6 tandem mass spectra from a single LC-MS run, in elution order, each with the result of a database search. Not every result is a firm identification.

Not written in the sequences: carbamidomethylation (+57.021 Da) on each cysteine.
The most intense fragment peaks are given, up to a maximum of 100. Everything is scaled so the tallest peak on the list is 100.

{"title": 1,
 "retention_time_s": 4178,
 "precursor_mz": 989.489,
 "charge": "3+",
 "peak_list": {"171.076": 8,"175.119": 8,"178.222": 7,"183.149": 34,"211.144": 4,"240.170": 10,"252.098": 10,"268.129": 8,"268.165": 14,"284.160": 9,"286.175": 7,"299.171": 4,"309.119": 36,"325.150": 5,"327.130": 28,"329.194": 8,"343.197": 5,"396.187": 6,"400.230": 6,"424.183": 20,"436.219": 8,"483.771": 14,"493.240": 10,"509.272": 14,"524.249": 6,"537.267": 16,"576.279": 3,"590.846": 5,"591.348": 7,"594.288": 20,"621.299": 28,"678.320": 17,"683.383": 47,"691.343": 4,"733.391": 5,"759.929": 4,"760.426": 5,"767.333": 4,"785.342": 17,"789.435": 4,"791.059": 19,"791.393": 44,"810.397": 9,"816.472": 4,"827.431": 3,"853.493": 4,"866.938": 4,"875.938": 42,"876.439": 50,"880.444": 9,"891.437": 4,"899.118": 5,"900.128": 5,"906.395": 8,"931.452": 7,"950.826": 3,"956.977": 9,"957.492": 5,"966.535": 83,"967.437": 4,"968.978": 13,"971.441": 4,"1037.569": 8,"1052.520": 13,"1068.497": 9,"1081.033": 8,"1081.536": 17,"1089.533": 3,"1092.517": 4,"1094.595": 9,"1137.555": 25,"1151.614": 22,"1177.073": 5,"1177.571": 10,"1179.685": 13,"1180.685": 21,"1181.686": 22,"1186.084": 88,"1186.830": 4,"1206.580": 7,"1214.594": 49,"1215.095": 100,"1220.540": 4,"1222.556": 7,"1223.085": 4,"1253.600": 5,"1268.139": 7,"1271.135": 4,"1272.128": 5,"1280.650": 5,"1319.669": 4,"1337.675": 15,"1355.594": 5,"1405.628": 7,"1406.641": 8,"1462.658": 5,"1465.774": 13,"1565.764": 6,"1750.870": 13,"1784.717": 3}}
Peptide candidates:
  GP(+15.99)TGPIGPP(+15.99)GPAGQP(+15.99)GDKGEGGAP(+15.99)GLP(+15.99)GIAGPR (confidence 0.60)
  GPTGP(+15.99)IGPP(+15.99)GPAGQP(+15.99)GDKGEGGAP(+15.99)GLP(+15.99)GIAGPR (confidence 0.10)
Ion assignments for the leading candidate: 171.076 (b2); 175.119 (y1); 268.129 (internal GPP(+15.99)); 268.165 (internal GPI); 284.160 (internal P(+15.99)GL); 299.171 (internal GIAG); 325.150 (internal GPP(+15.99)G); 329.194 (y3); 396.187 (internal P(+15.99)GPAG); 400.230 (y4); 436.219 (internal PP(+15.99)GPA); 483.771 (y10²⁺); 493.240 (internal PP(+15.99)GPAG); 509.272 (internal P(+15.99)GIAGP); 524.249 (internal P(+15.99)GPAGQ); 683.383 (y7); 733.391 (y16²⁺); 853.493 (y9); 866.938 (y19-H2O²⁺); 875.938 (y19²⁺); 876.439 (y19²⁺ iso1); 899.118 (y30³⁺); 931.452 (y20-NH3²⁺); 966.535 (y10); 1037.569 (y11); 1052.520 (y23²⁺); 1081.033 (y24²⁺); 1081.536 (y24²⁺ iso1); 1094.595 (y12); 1137.555 (y25²⁺); 1151.614 (y13); 1177.073 (y26-H2O²⁺); 1177.571 (y26-NH3²⁺); 1186.084 (y26²⁺); 1214.594 (y27²⁺); 1215.095 (y27²⁺ iso1); 1271.135 (y28²⁺); 1280.650 (y14); 1319.669 (y29²⁺); 1337.675 (y15); 1465.774 (y16); 1750.870 (y19)

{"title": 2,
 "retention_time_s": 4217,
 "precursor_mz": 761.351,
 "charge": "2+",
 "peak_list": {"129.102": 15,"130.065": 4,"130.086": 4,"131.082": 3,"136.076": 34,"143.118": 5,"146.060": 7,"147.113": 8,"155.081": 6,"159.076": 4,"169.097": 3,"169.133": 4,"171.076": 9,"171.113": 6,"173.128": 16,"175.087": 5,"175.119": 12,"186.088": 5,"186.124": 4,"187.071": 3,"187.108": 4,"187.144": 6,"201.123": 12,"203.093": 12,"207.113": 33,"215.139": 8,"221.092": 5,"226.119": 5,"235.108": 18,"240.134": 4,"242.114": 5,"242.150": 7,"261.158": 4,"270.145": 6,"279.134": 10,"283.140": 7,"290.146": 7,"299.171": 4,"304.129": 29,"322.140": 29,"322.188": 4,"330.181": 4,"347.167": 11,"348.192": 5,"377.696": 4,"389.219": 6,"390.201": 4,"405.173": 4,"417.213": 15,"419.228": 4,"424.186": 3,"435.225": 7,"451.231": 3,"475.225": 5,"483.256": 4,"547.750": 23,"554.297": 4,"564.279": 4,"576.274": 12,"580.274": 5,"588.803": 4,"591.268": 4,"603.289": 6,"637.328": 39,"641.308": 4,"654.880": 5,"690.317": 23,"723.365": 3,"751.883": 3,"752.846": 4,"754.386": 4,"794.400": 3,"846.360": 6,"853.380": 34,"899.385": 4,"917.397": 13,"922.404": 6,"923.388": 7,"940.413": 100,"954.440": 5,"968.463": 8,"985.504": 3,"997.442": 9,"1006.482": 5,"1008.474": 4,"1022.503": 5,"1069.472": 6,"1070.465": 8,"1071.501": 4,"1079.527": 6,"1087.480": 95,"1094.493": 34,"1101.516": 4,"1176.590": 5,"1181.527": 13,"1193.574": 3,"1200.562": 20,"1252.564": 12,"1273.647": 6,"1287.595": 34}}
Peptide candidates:
  AYSLFSYNTQGRD (confidence 0.99)
Chemical formula: C67H96N18O23; Monoisotopic mass: 1520.6896 Da; Cleavages seen: 10 of 12; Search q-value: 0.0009; Order not fixed by the main ion series: A1-Y2, R12-D13
Ion assignments: 136.076 (Imm-Y); 173.128 (internal SL-CO); 186.088 (internal QG); 201.123 (internal SL); 207.113 (a2); 235.108 (b2); 261.158 (internal LF); 290.146 (y2); 304.129 (b3-H2O); 322.140 (b3); 330.181 (internal SLF-H2O); 347.167 (y3); 348.192 (internal SLF); 417.213 (b4-H2O); 435.225 (b4); 475.225 (y4); 564.279 (b5-H2O); 576.274 (y5); 690.317 (y6); 752.846 (precursor-NH3²⁺); 853.380 (y7); 922.404 (y8-H2O); 923.388 (y8-NH3); 940.413 (y8); 1069.472 (y9-H2O); 1087.480 (y9); 1200.562 (y10); 1287.595 (y11)

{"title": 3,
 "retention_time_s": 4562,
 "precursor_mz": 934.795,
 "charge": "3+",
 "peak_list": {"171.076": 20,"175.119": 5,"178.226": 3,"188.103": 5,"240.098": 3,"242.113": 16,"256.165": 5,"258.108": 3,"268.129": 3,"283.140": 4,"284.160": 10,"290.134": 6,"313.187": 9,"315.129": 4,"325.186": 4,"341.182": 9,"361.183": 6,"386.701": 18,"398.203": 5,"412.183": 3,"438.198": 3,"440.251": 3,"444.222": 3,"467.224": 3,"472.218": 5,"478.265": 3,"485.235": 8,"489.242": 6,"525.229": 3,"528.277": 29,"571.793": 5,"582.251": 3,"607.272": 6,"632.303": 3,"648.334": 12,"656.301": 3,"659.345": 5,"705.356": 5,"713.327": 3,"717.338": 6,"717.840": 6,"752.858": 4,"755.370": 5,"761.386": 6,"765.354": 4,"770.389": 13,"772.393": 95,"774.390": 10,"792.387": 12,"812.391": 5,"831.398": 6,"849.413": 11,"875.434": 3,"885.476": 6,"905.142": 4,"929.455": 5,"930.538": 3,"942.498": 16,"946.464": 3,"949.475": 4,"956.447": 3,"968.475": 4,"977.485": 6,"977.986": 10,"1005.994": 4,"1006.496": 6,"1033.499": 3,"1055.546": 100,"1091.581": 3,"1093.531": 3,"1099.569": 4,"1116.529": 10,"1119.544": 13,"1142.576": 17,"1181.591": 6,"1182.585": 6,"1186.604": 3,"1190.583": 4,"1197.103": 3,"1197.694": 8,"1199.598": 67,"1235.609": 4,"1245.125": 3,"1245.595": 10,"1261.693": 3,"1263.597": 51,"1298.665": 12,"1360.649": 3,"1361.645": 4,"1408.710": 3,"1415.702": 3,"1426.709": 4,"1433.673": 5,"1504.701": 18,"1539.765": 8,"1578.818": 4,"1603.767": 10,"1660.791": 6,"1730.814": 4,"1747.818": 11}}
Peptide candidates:
  GSP(+15.99)GPP(+15.99)GPIGPP(+15.99)GFP(+15.99)GAVGSP(+15.99)GLP(+15.99)GLQGER (confidence 0.70)
Ion assignments: 171.076 (internal P(+15.99)G); 175.119 (y1); 240.098 (b3-H2O); 242.113 (internal P(+15.99)GA); 258.108 (b3); 268.129 (internal P(+15.99)GP); 284.160 (internal P(+15.99)GL); 315.129 (b4); 325.186 (internal GPIG); 341.182 (internal P(+15.99)GAV); 361.183 (y3); 386.701 (y7²⁺); 398.203 (internal P(+15.99)GAVG); 412.183 (b5); 438.198 (internal P(+15.99)GPP(+15.99)G); 472.218 (y4-NH3); 478.265 (internal PP(+15.99)GPI); 485.235 (internal P(+15.99)GAVGS); 489.242 (y4); 525.229 (b6); 528.277 (y10²⁺); 571.793 (y11²⁺); 582.251 (b7); 659.345 (y6); 705.356 (y15-NH3²⁺); 755.370 (y7-NH3); 761.386 (y16-H2O²⁺); 770.389 (y16²⁺); 772.393 (y7); 792.387 (b9); 831.398 (b10-H2O); 849.413 (b10); 885.476 (y8); 942.498 (y9); 946.464 (b11); 968.475 (y20-H2O²⁺); 977.485 (y20²⁺); 977.986 (y20²⁺ iso1); 1005.994 (y21²⁺); 1006.496 (y21²⁺ iso1); 1055.546 (y10); 1116.529 (b13); 1142.576 (y11); 1181.591 (y12-H2O); 1182.585 (y12-H2O iso1); 1199.598 (y12); 1235.609 (y26-H2O²⁺); 1245.595 (b14-H2O); 1263.597 (b14); 1298.665 (y13); 1408.710 (y15-H2O); 1433.673 (b16); 1504.701 (b17); 1539.765 (y16); 1603.767 (b18); 1660.791 (b19); 1747.818 (b20)

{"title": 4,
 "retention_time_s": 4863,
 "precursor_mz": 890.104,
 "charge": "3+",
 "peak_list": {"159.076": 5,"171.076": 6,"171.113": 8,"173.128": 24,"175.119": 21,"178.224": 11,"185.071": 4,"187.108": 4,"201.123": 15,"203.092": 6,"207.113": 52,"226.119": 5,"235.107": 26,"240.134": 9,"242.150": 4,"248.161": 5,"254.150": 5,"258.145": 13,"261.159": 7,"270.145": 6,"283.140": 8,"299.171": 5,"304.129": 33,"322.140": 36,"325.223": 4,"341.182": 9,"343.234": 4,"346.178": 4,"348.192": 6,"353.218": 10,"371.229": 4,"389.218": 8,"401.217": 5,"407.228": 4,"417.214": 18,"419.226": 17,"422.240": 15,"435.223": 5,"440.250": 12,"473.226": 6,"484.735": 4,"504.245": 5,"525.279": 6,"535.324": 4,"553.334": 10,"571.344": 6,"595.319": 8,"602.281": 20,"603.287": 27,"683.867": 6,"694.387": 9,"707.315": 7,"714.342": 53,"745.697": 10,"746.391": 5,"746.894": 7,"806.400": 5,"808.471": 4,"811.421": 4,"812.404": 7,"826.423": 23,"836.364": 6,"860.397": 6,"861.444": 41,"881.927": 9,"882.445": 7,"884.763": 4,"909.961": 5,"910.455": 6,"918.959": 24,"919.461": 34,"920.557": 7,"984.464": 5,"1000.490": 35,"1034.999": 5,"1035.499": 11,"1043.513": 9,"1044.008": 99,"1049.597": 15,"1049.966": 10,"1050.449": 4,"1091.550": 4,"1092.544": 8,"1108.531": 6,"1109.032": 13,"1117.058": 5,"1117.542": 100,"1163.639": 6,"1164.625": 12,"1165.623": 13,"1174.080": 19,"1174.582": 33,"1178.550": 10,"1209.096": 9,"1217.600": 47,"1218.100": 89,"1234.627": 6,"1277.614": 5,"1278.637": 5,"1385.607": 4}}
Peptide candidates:
  AYSLFSYN(+0.98)TQGRDN(+0.98)ELLVYKER (confidence 0.85)
  AYSLFSYN(+0.98)TQ(+0.98)GRDNELLVYKER (confidence 0.10)
Chemical formula: C119H178N30O40; Monoisotopic mass: 2667.2817 Da; Cleavages seen: 14 of 21; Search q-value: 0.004; Order not fixed by the main ion series: A1-Y2, T9-Q10, G11-D13, Y19-E21
Ion assignments for the leading candidate: 173.128 (internal SL-CO); 175.119 (y1); 201.123 (internal SL); 207.113 (a2); 235.107 (b2); 240.134 (internal KE-H2O); 258.145 (internal KE); 261.159 (internal LF); 304.129 (b3-H2O); 322.140 (b3); 348.192 (internal SLF); 407.228 (a4); 417.214 (b4-H2O); 435.223 (b4); 595.319 (y4); 694.387 (y5); 746.894 (y12²⁺); 861.444 (y14²⁺); 909.961 (y15-H2O²⁺); 910.455 (y15-H2O²⁺ iso1); 918.959 (y15²⁺); 919.461 (y15²⁺ iso1); 920.557 (y7); 1000.490 (y16²⁺); 1034.999 (y17-H2O²⁺); 1035.499 (y17-NH3²⁺); 1044.008 (y17²⁺); 1049.597 (y8); 1108.531 (y18-H2O²⁺); 1109.032 (y18-NH3²⁺); 1117.542 (y18²⁺); 1164.625 (y9); 1165.623 (y9 iso1); 1174.080 (y19²⁺); 1174.582 (y19²⁺ iso1); 1217.600 (y20²⁺); 1218.100 (y20²⁺ iso1)

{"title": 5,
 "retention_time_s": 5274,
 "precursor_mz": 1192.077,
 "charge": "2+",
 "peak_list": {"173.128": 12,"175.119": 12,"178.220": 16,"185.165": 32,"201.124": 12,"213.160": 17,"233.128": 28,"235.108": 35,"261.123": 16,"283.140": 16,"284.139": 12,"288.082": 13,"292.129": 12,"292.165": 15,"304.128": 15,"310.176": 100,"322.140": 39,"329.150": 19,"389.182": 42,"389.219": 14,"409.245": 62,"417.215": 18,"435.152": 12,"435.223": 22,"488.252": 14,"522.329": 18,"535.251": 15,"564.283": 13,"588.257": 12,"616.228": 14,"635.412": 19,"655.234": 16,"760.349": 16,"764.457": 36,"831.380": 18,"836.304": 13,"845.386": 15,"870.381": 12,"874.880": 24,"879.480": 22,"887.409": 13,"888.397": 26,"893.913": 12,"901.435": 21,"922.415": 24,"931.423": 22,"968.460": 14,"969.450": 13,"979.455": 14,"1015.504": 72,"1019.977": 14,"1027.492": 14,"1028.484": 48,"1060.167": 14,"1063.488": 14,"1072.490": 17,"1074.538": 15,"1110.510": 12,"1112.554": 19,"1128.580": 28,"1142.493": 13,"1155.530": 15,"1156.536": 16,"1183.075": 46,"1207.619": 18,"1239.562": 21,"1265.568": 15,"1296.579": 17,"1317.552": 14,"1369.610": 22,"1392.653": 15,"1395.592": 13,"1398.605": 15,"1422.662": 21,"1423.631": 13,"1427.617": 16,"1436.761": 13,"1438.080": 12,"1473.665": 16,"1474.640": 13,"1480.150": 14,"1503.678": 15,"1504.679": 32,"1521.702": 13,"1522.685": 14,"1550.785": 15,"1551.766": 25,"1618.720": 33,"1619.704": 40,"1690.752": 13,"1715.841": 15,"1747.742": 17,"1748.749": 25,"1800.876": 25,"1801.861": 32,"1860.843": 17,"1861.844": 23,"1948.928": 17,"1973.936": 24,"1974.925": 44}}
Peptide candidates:
  AYSLFSYN(+0.98)TQGRDN(+0.98)ELLVYK (confidence 0.80)
  AYSLFSYNTQ(+0.98)GRDN(+0.98)ELLVYK (confidence 0.15)
Ion assignments for the leading candidate: 173.128 (internal SL-CO); 185.165 (internal LV-CO); 201.124 (internal SL); 213.160 (internal LV); 235.108 (b2); 292.165 (y2-H2O); 304.128 (b3-H2O); 310.176 (y2); 322.140 (b3); 409.245 (y3); 417.215 (b4-H2O); 435.223 (b4); 522.329 (y4); 564.283 (b5-H2O); 635.412 (y5); 764.457 (y6); 874.880 (b15²⁺); 879.480 (y7); 901.435 (y15²⁺); 922.415 (b16-H2O²⁺); 931.423 (b16²⁺); 979.455 (b17-NH3²⁺); 1028.484 (b18-H2O²⁺); 1110.510 (b19-NH3²⁺); 1156.536 (y19²⁺); 1183.075 (precursor-H2O²⁺); 1207.619 (y10); 1436.761 (y12); 1504.679 (b13); 1551.766 (y13); 1619.704 (b14); 1748.749 (b15); 1801.861 (y15); 1861.844 (b16); 1948.928 (y16); 1974.925 (b17)

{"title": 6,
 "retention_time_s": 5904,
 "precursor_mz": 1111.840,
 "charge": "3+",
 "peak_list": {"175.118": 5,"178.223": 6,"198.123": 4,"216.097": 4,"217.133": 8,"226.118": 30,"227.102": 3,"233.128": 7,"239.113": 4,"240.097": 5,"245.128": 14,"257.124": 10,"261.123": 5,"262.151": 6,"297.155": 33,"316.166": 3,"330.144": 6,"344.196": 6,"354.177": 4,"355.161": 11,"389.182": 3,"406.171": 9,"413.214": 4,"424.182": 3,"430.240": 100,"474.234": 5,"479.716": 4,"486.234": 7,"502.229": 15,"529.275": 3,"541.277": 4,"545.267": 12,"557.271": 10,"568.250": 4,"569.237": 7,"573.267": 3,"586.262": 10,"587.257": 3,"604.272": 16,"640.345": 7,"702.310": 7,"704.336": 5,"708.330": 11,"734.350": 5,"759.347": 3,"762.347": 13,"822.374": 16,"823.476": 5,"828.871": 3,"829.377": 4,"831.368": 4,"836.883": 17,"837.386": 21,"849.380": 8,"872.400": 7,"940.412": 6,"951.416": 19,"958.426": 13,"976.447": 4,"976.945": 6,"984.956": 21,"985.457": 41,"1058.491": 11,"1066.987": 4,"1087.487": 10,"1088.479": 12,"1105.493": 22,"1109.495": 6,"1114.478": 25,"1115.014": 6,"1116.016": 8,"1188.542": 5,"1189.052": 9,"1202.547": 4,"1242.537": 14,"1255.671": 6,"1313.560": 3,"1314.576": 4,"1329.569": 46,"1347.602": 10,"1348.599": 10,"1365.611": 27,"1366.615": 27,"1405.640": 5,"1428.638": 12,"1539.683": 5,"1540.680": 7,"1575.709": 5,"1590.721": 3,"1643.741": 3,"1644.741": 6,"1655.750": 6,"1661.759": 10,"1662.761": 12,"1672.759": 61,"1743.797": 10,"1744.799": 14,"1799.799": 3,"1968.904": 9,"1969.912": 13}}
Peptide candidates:
  QQPSYPQQ(+0.98)FPYPQAPFVSQYENYDPASR (confidence 0.80)
  QQPSYPQ(+0.98)QFPYPQAPFVSQYENYDPASR (confidence 0.15)
Ion assignments for the leading candidate: 175.118 (y1); 198.123 (internal QP-CO); 216.097 (internal SQ); 217.133 (internal FP-CO); 226.118 (internal QP); 233.128 (internal YP-CO); 239.113 (b2-H2O); 240.097 (b2-NH3); 245.128 (internal FP); 257.124 (b2); 261.123 (internal YP); 262.151 (y2); 297.155 (internal PQA); 316.166 (internal APF); 344.196 (internal PFV); 354.177 (b3); 355.161 (internal PQQ(+0.98)); 389.182 (internal YPQ); 413.214 (y4-NH3); 424.182 (b4-NH3); 430.240 (y4); 486.234 (internal PYPQ); 502.229 (internal PQQ(+0.98)F); 541.277 (internal PQAPF); 545.267 (y5); 557.271 (internal PYPQA); 573.267 (internal PSYPQ); 586.262 (b5-H2O); 604.272 (b5); 640.345 (internal PQAPFV); 702.310 (internal PSYPQQ(+0.98)); 708.330 (y6); 762.347 (internal PQQ(+0.98)FPY); 822.374 (y7); 829.377 (b7); 836.883 (y14²⁺); 837.386 (y14²⁺ iso1); 872.400 (y15²⁺); 940.412 (b8-H2O); 951.416 (y8); 958.426 (b8); 976.447 (y17-NH3²⁺); 976.945 (y17-NH3²⁺ iso1); 984.956 (y17²⁺); 985.457 (y17²⁺ iso1); 1087.487 (b9-H2O); 1105.493 (b9); 1114.478 (y9); 1115.014 (y19²⁺); 1188.542 (y20²⁺); 1189.052 (y20²⁺ iso1); 1202.547 (b10); 1242.537 (y10); 1329.569 (y11); 1347.602 (b11-H2O); 1348.599 (b11-H2O iso1); 1365.611 (b11); 1366.615 (b11 iso1); 1428.638 (y12); 1575.709 (y13); 1590.721 (b13); 1643.741 (b14-H2O); 1644.741 (b14-NH3); 1661.759 (b14); 1662.761 (b14 iso1); 1672.759 (y14); 1743.797 (y15); 1744.799 (y15 iso1); 1968.904 (y17); 1969.912 (y17 iso1)

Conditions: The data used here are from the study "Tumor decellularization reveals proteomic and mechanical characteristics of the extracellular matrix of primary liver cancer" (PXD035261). Sampled organism(s): Homo sapiens. The study characterizes the extracellular matrix of primary liver cancers (hepatocellular carcinoma and cholangiocarcinoma) by decellularizing tumor and adjacent liver tissue and profiling the matrix proteome, alongside mechanical testing. Tumor and adjacent non-tumor matrix scaffolds from patients were analyzed by label-free proteomics, some with repeat injections. Decellularized ECM scaffolds homogenized, reduced (DTT), alkylated (CAA), deglycosylated (PNGase F), trypsin digested in SDC, C18 stage-tip desalted; nanoLC-MS/MS on ReproSil C18, 90 min gradient, Orbitrap Fusion Lumos, positive mode, DDA with HCD. Peptides were generated by digestion with trypsin. Spectra were acquired by HCD fragmentation; the instrument was Orbitrap Fusion Lumos.